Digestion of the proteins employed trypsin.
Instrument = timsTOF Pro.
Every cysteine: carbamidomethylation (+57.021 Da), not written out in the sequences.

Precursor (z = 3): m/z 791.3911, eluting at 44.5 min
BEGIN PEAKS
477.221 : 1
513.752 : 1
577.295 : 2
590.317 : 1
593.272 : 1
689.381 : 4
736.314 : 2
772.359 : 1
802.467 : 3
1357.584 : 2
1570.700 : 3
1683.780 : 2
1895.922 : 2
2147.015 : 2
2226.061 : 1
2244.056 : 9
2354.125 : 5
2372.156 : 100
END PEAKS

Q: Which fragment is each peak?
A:
477.221  y4
590.317  y5 +I
689.381  y6 +V
802.467  y7 +I
2147.015  y19
2244.056  y20 +P
577.295  b5
593.272  b10 2+
1357.584  b12 +GD
736.314  b13 2+ +N
1570.700  b14 +V
1683.780  b15 +I
1895.922  b17 +VI
2226.061  b20 +NSE
2372.156  p

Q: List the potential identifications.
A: KPSYTPHVDCGDNVIVINSEK
Confidence in the match: very high, 99%

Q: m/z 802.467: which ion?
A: Identity of m/z 802.467: y7 - the last 7 residues (IVINSEK), charge 1+.

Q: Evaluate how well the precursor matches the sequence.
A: Error +1.5 ppm vs. calculated m/z 791.3899.

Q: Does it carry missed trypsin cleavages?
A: Zero.